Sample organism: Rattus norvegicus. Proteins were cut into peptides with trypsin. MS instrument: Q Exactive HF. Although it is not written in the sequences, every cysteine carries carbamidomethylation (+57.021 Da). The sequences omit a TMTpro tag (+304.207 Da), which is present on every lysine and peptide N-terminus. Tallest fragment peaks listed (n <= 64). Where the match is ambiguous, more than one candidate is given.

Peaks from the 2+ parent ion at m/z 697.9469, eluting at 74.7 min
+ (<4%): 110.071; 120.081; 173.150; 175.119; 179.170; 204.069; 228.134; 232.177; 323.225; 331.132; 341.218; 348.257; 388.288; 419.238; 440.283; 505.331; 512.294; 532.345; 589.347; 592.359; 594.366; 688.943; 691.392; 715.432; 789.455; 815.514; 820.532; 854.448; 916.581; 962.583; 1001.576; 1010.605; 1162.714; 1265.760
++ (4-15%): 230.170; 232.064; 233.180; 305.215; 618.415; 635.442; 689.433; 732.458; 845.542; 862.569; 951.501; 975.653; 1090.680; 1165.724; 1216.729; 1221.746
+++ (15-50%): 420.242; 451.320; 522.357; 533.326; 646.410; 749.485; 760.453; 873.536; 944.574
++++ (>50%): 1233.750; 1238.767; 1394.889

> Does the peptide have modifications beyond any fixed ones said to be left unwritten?
No, none to report.

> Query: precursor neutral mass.
The calculation (m/z − 1.00728) × 2 returns 1393.879 Da.

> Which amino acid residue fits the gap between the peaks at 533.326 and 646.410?
The gap is 113.084, which matches leucine or isoleucine (L/I), residue mass 113.084.

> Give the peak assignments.
228.134 (IN internal); 305.215 (whole tag); 341.218 (LIN internal); 420.242 (b1); 451.320 (y1); 505.331 (a2); 522.357 (y2); 533.326 (b2); 618.415 (a3); 635.442 (y3); 646.410 (b3); 688.943 (parent-H2O++); 689.433 (parent-NH3++); 732.458 (y4-NH3); 749.485 (y4); 760.453 (b4); 845.542 (y5-NH3); 862.569 (y5); 873.536 (b5); 916.581 (a6); 944.574 (b6); 975.653 (y6); 1394.889 (parent)

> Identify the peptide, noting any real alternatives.
- DLINLAK | confident

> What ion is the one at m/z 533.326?
At m/z 533.326 the ion is b2, which denotes the first 2 residues (DL), charge 1+.

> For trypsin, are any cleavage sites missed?
Missed cleavages: none.